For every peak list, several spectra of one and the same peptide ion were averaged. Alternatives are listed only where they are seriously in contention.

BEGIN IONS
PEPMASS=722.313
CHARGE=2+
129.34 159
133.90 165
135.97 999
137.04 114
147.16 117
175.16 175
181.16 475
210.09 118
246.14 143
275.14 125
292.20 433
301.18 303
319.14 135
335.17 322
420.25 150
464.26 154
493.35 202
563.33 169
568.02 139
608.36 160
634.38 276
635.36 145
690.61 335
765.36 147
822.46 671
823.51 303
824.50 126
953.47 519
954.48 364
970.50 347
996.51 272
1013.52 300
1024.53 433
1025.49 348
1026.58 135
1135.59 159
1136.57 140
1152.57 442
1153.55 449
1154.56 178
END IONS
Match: YQQAMGMAVEC[+57.0215]R (confidence 99%)
Mods: carbamidomethylation on C11 | Stretches of unproven order: Y1-Q2
Peak assignments: 175.16 y1, 275.14 b2-NH3, 292.20 b2, 335.17 y2, 420.25 b3, 464.26 y3, 563.33 y4, 568.02 y10-H2O^2, 634.38 y5, 635.36 y5+i, 765.36 y6, 822.46 y7, 823.51 y7+i, 953.47 y8, 954.48 y8+i, 1024.53 y9, 1025.49 y9+i, 1135.59 y10-NH3, 1136.57 y10-NH3+i, 1152.57 y10

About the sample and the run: Organism of origin: Zea mays. Precursor fragmentation: HCD. Low-resolution MS/MS; allow 0.5 m/z on fragment masses.